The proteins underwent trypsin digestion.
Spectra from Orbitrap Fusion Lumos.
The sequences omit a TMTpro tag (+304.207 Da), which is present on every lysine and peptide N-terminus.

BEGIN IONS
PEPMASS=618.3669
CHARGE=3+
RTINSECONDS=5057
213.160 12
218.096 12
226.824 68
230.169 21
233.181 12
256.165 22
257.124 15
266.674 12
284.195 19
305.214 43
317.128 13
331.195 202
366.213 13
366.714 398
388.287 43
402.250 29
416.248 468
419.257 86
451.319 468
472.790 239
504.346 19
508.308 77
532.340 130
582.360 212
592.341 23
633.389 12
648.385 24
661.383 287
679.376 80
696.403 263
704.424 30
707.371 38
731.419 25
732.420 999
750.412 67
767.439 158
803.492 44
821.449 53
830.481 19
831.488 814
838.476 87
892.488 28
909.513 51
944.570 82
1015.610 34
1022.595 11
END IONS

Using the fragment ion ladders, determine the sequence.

Charge 3+ and m/z 618.3669 put the neutral mass of the precursor at 1852.079 Da.

y ladder from the C-terminus, baseline water + proton = 19.018:
y1 451.319: +432.301 = K(+304.21)
y2 582.360: +131.041 = M
y3 696.403: +114.043 = N
y4 767.439: +71.036 = A
y5 838.476: +71.037 = A
y6 909.513: +71.037 = A
y7 1022.595: +113.082 = L/I
Intact peptide (MH+) less the final y ion: 830.49 = a stretch that the mass alone does not identify

The b series is read from the N-terminus and starts from a proton (1.007):
b1 419.257: +418.250 = N with the terminal +304.21
b2 532.340: +113.083 = L/I
b3 661.383: +129.043 = E
b4 732.420: +71.037 = A
b5 831.488: +99.068 = V
b6 944.570: +113.082 = L/I
b7 1015.610: +71.040 = A

Matched peptide: NIEAVLAAANMK. Calculated mass: 1852.074 Da. These steps cannot tell L from I.

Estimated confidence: 0.99
Annotated peaks: 213.160 [internal-VL] | 256.165 [internal-LAA] | 257.124 [internal-AAN] | 284.195 [internal-AVL] | 305.214 [whole tag] | 317.128 [internal-ANM] | 419.257 [b1] | 451.319 [y1] | 504.346 [a2] | 532.340 [b2] | 582.360 [y2] | 633.389 [a3] | 661.383 [b3] | 679.376 [y3-NH3] | 696.403 [y3] | 704.424 [a4] | 732.420 [b4] | 750.412 [y4-NH3] | 767.439 [y4] | 803.492 [a5] | 821.449 [y5-NH3] | 831.488 [b5] | 838.476 [y5] | 892.488 [y6-NH3] | 909.513 [y6] | 944.570 [b6] | 1015.610 [b7] | 1022.595 [y7]